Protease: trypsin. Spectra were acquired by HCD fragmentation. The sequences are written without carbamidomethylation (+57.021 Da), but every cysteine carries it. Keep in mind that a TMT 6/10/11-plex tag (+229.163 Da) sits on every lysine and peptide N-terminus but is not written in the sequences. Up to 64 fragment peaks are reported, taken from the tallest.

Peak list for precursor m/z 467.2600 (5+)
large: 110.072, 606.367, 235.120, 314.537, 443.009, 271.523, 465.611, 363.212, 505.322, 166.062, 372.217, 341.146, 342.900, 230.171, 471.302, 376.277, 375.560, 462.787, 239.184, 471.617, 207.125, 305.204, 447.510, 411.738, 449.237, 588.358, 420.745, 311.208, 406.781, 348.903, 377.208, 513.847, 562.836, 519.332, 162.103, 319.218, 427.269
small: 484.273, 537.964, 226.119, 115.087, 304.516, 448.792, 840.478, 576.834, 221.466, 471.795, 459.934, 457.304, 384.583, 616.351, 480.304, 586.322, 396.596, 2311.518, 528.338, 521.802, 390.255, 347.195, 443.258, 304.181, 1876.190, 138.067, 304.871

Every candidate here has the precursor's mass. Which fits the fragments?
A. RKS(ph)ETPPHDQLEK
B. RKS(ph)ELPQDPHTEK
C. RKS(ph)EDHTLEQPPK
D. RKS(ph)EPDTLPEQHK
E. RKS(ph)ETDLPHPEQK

RKS(ph)ELPQDPHTEK (B).

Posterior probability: 0.99
Annotation:
376.277: y1 +K
505.322: y2 +E
606.367: y3 +T
372.217: y4^2 +H
840.478: y5 +P
420.745: y5^2
304.181: b3^3 +RKS(ph)
347.195: b4^3 +E
576.834: b5^2 +L
459.934: b7^3 +PQ
588.358: y3-H2O
363.212: y4-H2O^2
411.738: y5-H2O^2
406.781: b3-H3PO4^2
471.302: b4-H3PO4^2
616.351: b6-H2O^2
341.146: internal PQD
110.072: imm H
230.171: whole tag